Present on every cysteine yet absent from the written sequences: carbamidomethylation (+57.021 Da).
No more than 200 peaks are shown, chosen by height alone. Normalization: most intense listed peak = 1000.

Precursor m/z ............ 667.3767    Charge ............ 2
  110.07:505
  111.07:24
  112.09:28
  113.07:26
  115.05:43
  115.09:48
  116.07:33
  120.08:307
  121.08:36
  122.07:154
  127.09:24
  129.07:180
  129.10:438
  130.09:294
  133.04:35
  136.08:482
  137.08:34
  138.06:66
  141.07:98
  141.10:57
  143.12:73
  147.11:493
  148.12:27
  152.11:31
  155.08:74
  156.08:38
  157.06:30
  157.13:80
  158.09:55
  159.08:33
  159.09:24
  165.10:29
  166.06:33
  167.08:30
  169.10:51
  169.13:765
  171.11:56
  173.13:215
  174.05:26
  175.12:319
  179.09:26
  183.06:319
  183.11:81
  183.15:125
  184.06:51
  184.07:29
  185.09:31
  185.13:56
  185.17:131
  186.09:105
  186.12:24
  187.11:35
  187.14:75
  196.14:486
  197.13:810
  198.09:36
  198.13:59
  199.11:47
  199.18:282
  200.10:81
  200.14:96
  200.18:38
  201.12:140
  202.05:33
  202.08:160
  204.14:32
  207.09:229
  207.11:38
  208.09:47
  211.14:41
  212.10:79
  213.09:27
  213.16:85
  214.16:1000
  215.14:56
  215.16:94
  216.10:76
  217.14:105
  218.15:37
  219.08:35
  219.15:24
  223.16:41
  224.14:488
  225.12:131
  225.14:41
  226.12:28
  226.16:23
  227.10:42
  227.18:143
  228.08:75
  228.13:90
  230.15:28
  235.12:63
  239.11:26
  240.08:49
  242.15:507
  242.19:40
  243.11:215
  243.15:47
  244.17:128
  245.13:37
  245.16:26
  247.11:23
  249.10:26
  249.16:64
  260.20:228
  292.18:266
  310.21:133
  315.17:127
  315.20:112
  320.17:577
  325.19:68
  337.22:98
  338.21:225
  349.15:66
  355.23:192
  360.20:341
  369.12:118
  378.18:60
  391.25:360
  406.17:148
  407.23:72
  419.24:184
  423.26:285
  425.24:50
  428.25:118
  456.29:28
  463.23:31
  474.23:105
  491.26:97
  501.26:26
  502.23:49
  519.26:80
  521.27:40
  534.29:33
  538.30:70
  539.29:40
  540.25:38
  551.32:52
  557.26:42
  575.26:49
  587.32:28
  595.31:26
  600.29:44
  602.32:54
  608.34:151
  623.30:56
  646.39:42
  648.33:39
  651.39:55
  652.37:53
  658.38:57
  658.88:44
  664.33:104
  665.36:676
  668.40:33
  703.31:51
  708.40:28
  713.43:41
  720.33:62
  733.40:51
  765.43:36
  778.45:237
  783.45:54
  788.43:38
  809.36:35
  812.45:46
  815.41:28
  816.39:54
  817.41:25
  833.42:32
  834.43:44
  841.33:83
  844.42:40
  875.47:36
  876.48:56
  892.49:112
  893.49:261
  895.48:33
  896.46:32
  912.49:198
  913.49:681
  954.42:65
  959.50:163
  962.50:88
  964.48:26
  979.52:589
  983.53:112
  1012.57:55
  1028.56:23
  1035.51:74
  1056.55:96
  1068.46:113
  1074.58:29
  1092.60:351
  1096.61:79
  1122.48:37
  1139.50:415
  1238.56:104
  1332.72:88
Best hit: QLISNIGGQYLK
Probability correct: 99%
Modifications: none
Elemental formula: C60H100N16O18
Theoretical neutral mass: 1332.7402 Da
Share of listed intensity explained: 37%
Residues the ladder does not order: Q1-L2
Peaks accounted for: y(1) (147.11); y(2) (260.20); y(3) (423.26); y(4) (551.32); y(5) (608.34); y(6) (665.36); y(7) (778.45); y(8) (892.49); y(9) (979.52); y(10) (1092.60); b(2) (242.15); b(3) (355.23); y(1)-H2O (129.10); y(1)-NH3 (130.09); y(2)-H2O (242.19); y(4)-NH3 (534.29); y(8)-NH3 (875.47); y(9)-NH3 (962.50); b(2)-H2O (224.14); b(2)-NH3 (225.12); b(3)-H2O (337.22); b(3)-NH3 (338.21); b(4)-NH3 (425.24); b(5)-H2O (538.30); b(6)-H2O (651.39); b(6)-NH3 (652.37); b(7)-H2O (708.40); b(8)-H2O (765.43); b(9)-H2O (893.49); b(10)-H2O (1056.55); a(2) (214.16); internal IGG (228.13); internal GGQ (243.11); internal ISN (315.17); internal GQY (349.15); internal GGQY (406.17); internal LISN (428.25); imm Y (136.08); imm Y 13C (137.08); y(1) 13C (148.12); a(2) 13C (215.16); b(2)-H2O 13C (225.14); b(2) 13C (243.15)

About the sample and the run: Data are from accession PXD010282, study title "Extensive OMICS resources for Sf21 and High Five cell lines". Organisms in this study: Spodoptera frugiperda and Trichoplusia ni. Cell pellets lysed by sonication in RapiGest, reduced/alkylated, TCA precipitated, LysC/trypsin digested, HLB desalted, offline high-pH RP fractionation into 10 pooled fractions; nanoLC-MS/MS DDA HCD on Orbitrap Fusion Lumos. Protease used: trypsin. Note that fragments of known charge are reported as if singly charged.